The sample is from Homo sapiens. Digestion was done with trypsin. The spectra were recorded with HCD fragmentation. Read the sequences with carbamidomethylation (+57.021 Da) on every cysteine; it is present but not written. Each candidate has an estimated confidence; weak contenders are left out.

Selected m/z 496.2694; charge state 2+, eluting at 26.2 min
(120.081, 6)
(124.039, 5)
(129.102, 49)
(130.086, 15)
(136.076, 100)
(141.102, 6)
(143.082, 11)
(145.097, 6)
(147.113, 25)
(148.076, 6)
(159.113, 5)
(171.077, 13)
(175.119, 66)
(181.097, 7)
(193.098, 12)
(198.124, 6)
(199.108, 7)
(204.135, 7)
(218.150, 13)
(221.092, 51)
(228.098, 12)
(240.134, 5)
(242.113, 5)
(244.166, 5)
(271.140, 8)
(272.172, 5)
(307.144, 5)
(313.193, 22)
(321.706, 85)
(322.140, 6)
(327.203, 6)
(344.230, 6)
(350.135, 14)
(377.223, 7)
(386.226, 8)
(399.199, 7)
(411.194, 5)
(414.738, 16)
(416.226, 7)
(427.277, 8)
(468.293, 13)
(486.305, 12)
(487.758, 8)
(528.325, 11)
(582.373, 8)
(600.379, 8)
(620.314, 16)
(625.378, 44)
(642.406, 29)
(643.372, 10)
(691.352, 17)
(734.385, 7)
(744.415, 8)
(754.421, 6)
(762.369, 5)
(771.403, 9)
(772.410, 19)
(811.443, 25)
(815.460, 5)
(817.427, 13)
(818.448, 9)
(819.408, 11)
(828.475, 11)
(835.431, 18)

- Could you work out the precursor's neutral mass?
  By the relation M = (m/z − 1.00728) × 2, M is 990.524 Da.

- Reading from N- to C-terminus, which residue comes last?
  That is arginine (R).

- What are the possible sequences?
  YGEPTLRR (confidence 95%)

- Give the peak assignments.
  136.076 [immonium Y], 175.119 [y1], 181.097 [internal PT-H2O], 193.098 [a2], 199.108 [internal PT], 221.092 [b2], 313.193 [y5-NH3++], 321.706 [y5++], 322.140 [a3], 350.135 [b3], 377.223 [y6-H2O++], 386.226 [y6++], 414.738 [y7++], 427.277 [y3-NH3], 468.293 [internal PTLR], 487.758 [prec-NH3++], 528.325 [y4-NH3], 625.378 [y5-NH3], 642.406 [y5], 754.421 [y6-NH3], 811.443 [y7-NH3], 817.427 [b7], 828.475 [y7]